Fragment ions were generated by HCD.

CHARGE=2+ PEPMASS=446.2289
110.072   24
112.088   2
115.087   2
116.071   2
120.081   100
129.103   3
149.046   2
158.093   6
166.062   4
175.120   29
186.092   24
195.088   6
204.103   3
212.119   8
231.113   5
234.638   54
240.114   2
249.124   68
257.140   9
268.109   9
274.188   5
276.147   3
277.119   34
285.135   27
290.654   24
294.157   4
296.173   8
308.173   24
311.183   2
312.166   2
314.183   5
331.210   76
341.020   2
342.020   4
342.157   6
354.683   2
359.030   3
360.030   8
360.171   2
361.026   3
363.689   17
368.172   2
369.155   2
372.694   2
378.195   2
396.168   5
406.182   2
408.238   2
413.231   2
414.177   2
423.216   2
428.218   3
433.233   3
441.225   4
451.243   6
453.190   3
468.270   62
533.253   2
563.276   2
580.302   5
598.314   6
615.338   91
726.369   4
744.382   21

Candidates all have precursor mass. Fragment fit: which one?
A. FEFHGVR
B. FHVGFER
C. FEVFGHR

A
Matched b and y ions stand at 10 for A, 5 for B and 6 for C.

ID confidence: secure, 99%
Fragment annotation:
120.081,Imm-F
615.338,y5
331.210,y3
249.124,a2
468.270,y4
234.638,y4^2+
277.119,b2
175.120,y1
285.135,int(FH)
110.072,Imm-H
308.173,y5^2+
744.382,y6
363.689,y6-H2O^2+
257.140,int(FH-CO)
195.088,int(HG)
342.157,int(FHG)
158.093,y1-NH3
598.314,y5-NH3
451.243,y4-NH3
396.168,int(EFH-H2O)
274.188,y2
314.183,y3-NH3
726.369,y6-H2O
294.157,int(HGV)
441.225,int(FHGV)
372.694,y6^2+
414.177,int(EFH)
112.088,Imm-R-NH3
406.182,b3-H2O